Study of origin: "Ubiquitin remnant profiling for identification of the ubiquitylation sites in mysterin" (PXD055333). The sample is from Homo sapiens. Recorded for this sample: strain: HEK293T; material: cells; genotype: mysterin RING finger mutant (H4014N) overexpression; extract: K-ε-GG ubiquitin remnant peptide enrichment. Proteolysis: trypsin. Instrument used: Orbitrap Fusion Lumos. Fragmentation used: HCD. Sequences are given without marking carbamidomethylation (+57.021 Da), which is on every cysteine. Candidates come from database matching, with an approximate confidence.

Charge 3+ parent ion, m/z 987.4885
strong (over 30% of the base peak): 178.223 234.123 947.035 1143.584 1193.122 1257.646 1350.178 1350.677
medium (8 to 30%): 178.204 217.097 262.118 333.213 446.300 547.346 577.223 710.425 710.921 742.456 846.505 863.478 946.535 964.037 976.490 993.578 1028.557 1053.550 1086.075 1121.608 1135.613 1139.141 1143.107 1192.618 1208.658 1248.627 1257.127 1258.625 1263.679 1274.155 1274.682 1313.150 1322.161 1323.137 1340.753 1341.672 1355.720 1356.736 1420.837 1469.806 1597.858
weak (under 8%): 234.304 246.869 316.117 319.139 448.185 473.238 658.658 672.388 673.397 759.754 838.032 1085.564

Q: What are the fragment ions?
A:
333.213,y3
446.300,y4
547.346,y5
846.505,y7
993.578,y8
1208.658,y10
1355.720,y11
1597.858,y13
863.478,y14^2
1085.564,y18^2
1143.107,y19^2
1192.618,y20^2
1257.127,y21^2
1350.178,y23^2
262.118,b2
319.139,b3
448.185,b4
577.223,b5
1248.627,y21-NH3^2
1313.150,y22-NH3^2
1341.672,y23-NH3^2
234.123,a2
1086.075,y18^2 M+1
1193.122,y20^2 M+1
1350.677,y23^2 M+1

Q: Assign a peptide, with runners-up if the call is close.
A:
1) NFGEEVDDESLKELFSQFGK[GG]TLSVK - 99%

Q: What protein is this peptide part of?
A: Polyadenylate-binding protein 4 (PABPC4, Q13310), residues 197 to 221.

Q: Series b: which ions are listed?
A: b2, b3, b4 and b5.